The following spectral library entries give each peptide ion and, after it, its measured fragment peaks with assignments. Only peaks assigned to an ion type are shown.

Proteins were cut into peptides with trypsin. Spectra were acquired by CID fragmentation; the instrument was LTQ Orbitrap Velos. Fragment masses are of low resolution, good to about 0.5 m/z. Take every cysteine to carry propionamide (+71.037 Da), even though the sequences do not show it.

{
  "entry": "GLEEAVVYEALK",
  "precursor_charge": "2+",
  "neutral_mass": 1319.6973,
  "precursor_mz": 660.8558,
  "msms": [[260.15, 4.0, "y2"], [300.12, 3.7, "b3"], [331.20, 7.4, "y3"], [411.18, 5.0, "b4-H2O"], [429.21, 7.6, "b4"], [460.28, 31.3, "y4"], [472.19, 4.0, "a5"], [482.21, 6.4, "b5-H2O"], [500.24, 25.6, "b5"], [575.73, 20.3, "y10++"], [581.23, 9.8, "b6-H2O"], [599.32, 51.2, "b6"], [623.35, 75.0, "y5"], [651.85, 16.8, "parent-H2O++"], [670.34, 4.7, "a7"], [680.42, 6.2, "b7-H2O"], [698.35, 57.6, "b7"], [699.51, 2.9, "b7 13C"], [722.46, 100.0, "y6"], [723.39, 4.4, "y6 13C"], [821.48, 78.9, "y7"], [822.46, 3.9, "y7 13C"], [861.44, 30.5, "b8"], [862.39, 3.0, "b8 13C"], [892.52, 36.3, "y8"], [990.40, 15.5, "b9"], [1021.62, 23.5, "y9"], [1061.49, 17.0, "b10"], [1150.59, 8.9, "y10"], [1174.55, 33.4, "b11"], [1175.70, 4.1, "b11 13C"]]
}
Confidence in the match: almost certain

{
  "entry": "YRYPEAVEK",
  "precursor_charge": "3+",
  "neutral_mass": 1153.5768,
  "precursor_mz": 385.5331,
  "msms": [[147.16, 2.5, "y1"], [223.57, 8.3, "y4++"], [276.33, 11.6, "y2"], [290.70, 7.1, "b4++"], [303.17, 4.9, "b2-NH3"], [320.18, 8.7, "b2"], [327.79, 9.8, "y6-H2O++"], [336.80, 17.3, "y6++"], [355.26, 100.0, "b5++"], [375.25, 28.0, "y3"], [418.36, 5.6, "y7++"], [440.36, 5.8, "b7++"], [446.31, 69.7, "y4"], [447.28, 11.0, "y4 13C"], [483.28, 34.8, "b3"], [484.29, 7.0, "b3 13C"], [557.33, 14.0, "y5-H2O"], [575.35, 9.5, "y5"], [576.40, 1.8, "y5 13C"], [672.48, 2.6, "y6"], [709.36, 9.3, "b5"], [710.40, 2.9, "b5 13C"], [780.41, 2.5, "b6"]]
}
Confidence in the match: almost certain

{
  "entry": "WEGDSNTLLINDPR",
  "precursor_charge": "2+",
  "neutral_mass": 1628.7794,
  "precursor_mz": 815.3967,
  "msms": [[272.09, 43.4, "y2"], [316.11, 4.3, "b2"], [488.27, 5.4, "b4"], [501.26, 19.1, "y4"], [614.32, 41.4, "y5"], [657.87, 4.3, "y12++"], [672.36, 3.5, "b6-NH3"], [727.41, 41.0, "y6"], [728.43, 9.1, "y6 13C"], [773.34, 7.3, "b7-NH3"], [790.37, 3.6, "b7"], [840.55, 16.6, "y7"], [885.42, 6.3, "b8-H2O"], [886.36, 12.4, "b8-NH3"], [903.46, 8.9, "b8"], [923.64, 3.4, "y8-H2O"], [941.55, 11.7, "y8"], [998.39, 10.1, "b9-H2O"], [1016.40, 13.1, "b9"], [1055.61, 7.3, "y9"], [1111.63, 7.6, "b10-H2O"], [1112.60, 9.7, "b10-NH3"], [1129.60, 13.7, "b10"], [1130.57, 3.8, "b10 13C"], [1142.61, 11.7, "y10"], [1143.65, 4.8, "y10 13C"], [1226.64, 4.0, "b11-NH3"], [1314.65, 23.6, "y12"], [1315.71, 9.3, "y12 13C"], [1340.61, 11.8, "b12-H2O"], [1358.63, 100.0, "b12"], [1359.63, 29.7, "b12 13C"]]
}
Confidence in the match: almost certain

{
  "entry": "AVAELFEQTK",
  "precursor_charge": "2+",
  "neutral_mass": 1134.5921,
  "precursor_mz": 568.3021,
  "msms": [[371.22, 13.1, "b4"], [376.24, 9.2, "y3"], [483.34, 41.3, "y8++"], [505.28, 36.6, "y4"], [506.46, 10.4, "y4 13C"], [559.11, 100.0, "parent-H2O++"], [631.38, 29.6, "b6"], [652.38, 85.9, "y5"], [653.30, 17.4, "y5 13C"], [765.50, 45.5, "y6"], [766.47, 13.2, "y6 13C"], [888.52, 9.2, "b8"], [894.54, 28.1, "y7"], [965.53, 79.2, "y8"], [966.54, 26.6, "y8 13C"], [989.51, 13.9, "b9"]]
}
Confidence in the match: almost certain

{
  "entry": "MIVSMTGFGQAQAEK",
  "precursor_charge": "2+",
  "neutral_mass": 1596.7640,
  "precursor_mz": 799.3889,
  "msms": [[245.00, 6.6, "b2"], [344.14, 8.6, "b3"], [347.11, 16.7, "y3"], [431.18, 7.5, "b4"], [475.22, 14.3, "y4"], [546.27, 35.9, "y5"], [562.36, 7.1, "b5"], [618.99, 9.0, "y12-H2O++"], [645.32, 17.9, "b6-H2O"], [663.33, 19.1, "b6"], [668.46, 24.5, "y13-H2O++"], [674.39, 24.4, "y6"], [675.38, 10.8, "y6 13C"], [677.47, 57.6, "y13++"], [702.30, 9.5, "b7-H2O"], [720.35, 9.7, "b7"], [731.37, 83.7, "y7"], [732.40, 15.3, "y7 13C"], [790.49, 35.4, "parent-H2O++"], [849.39, 27.8, "b8-H2O"], [867.42, 18.3, "b8"], [878.45, 43.2, "y8"], [879.41, 13.5, "y8 13C"], [906.50, 8.4, "b9-H2O"], [924.57, 10.3, "b9"], [935.47, 96.3, "y9"], [936.44, 35.3, "y9 13C"], [1036.49, 100.0, "y10"], [1037.54, 29.7, "y10 13C"], [1052.44, 18.6, "b10"], [1053.55, 7.8, "b10 13C"], [1105.54, 8.3, "b11-H2O"], [1123.47, 18.6, "b11"], [1124.55, 7.3, "b11 13C"], [1167.57, 19.3, "y11"], [1168.63, 9.6, "y11 13C"], [1233.52, 7.6, "b12-H2O"], [1251.55, 25.6, "b12"], [1252.54, 8.9, "b12 13C"], [1254.56, 50.5, "y12"], [1255.61, 19.1, "y12 13C"], [1322.55, 9.7, "b13"], [1323.61, 8.2, "b13 13C"], [1353.74, 14.8, "y13"], [1354.61, 7.6, "y13 13C"], [1451.77, 18.7, "b14"], [1452.78, 13.2, "b14 13C"]]
}
Confidence in the match: almost certain